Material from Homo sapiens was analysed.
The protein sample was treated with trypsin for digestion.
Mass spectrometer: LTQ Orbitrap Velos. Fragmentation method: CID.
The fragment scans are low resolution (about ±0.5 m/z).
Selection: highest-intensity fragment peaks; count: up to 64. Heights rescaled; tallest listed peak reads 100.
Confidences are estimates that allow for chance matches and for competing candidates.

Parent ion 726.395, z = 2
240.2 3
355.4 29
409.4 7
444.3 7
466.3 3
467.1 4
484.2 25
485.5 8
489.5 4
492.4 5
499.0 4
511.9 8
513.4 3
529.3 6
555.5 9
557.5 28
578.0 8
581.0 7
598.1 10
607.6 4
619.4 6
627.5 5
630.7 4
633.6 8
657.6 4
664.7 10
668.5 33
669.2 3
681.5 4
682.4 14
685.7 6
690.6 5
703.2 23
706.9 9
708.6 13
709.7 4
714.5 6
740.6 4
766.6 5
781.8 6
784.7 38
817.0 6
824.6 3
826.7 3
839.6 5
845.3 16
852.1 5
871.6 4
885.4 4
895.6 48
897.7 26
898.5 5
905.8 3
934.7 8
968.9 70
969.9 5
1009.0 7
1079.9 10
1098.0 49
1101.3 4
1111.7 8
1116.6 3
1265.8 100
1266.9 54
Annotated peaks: y5 (484.2) | y6 (555.5) | y7 (668.5) | y8 (781.8) | y10 (895.6) | y12 (1079.9) | b5 (444.3) | b6 (557.5) | b9 (784.7) | b10 (897.7) | b11 (968.9) | b12 (1098.0) | b14 (1265.8) | y5-H2O (466.3) | b9-H2O (766.6) | y4 or b4-H2O (355.4) | b11 isotope (969.9) | b14 isotope (1266.9)
Match: AFGPAIGGLLAEPAPA 0.99
Monoisotopic mass: 1450.7820 Da; Share of listed intensity explained: 65%; Termini: one end was not made by the enzyme; Residues whose order the peaks leave open: A1-P4, P13-A14, P15-A16